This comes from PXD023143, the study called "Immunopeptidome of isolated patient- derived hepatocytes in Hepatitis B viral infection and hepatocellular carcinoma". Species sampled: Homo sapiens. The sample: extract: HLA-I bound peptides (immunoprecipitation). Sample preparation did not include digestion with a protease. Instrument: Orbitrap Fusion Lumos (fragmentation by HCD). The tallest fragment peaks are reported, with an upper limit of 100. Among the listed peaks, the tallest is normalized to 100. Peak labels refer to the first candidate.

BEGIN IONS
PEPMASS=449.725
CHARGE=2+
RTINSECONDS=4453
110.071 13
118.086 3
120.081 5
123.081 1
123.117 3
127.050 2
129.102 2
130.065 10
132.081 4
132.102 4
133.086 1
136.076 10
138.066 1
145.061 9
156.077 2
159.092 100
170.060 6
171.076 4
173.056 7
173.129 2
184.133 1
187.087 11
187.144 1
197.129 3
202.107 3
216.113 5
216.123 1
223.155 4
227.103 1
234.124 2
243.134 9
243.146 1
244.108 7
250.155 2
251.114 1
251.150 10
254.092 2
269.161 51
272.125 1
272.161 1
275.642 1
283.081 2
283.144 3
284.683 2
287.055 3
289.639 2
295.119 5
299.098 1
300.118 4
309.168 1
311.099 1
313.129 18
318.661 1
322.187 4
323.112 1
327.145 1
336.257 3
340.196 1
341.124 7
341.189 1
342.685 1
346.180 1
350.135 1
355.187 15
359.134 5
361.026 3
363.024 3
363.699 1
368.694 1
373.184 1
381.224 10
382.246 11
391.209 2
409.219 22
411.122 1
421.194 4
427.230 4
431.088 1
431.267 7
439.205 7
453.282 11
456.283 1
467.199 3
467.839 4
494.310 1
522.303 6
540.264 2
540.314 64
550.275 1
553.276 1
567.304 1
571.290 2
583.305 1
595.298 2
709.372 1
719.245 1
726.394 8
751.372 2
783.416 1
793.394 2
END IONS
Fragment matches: {"H immonium": 110.071, "y1": 132.102, "a2": 145.061, "W immonium": 159.092, "b2": 173.056, "int. GW-CO": 216.113, "int. GW": 244.108, "y2-H2O": 251.150, "y2": 269.161, "int. SAL": 272.161, "int. ALH": 322.187, "b3-H2O": 341.124, "b3": 359.134, "y6++": 363.699, "y3": 382.246, "int. SALH": 409.219, "y4": 453.282, "y5-H2O": 522.303, "y5": 540.314, "y6": 726.394, "y7": 783.416}
Best candidate: DGWSALHI
Conf.: almost certain, 99%
Modifications: none | Monoisotopic mass: 897.4345 Da | Intensity explained: 59% | Cleavages seen: 7 of 7 | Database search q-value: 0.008 | Protein match: Notch-regulated ankyrin repeat-containing protein (NRARP, Q7Z6K4) | Measured neutral mass: 897.435 Da | Order not shown by the fragments: none